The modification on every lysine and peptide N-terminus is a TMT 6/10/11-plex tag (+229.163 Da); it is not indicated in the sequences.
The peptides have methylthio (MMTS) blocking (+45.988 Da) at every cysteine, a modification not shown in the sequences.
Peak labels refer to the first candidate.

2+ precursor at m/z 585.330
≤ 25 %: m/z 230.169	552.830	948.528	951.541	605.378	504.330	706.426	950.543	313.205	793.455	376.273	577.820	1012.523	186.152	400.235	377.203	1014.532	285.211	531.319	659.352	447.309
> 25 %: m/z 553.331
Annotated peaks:
m/z 230.169: intact tag
m/z 376.273: y1
m/z 377.203: b1
m/z 400.235: b2-CH4SO
m/z 447.309: y2
m/z 504.330: y3
m/z 553.331: prec-CH4SO++
m/z 605.378: y4
m/z 659.352: b5-CH4SO
m/z 706.426: y5
m/z 793.455: y6
Proposed peptide: M(+15.99)STTGAK (confidence 90%)
PTMs: oxidation on M1
Matched intensity: 82%
Species: Rattus norvegicus

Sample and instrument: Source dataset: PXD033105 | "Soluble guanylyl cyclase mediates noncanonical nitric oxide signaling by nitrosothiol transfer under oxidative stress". The study's record names Mus musculus and Rattus norvegicus. Peptides were produced with trypsin as the protease. Mass spectrometer used: Q Exactive HF.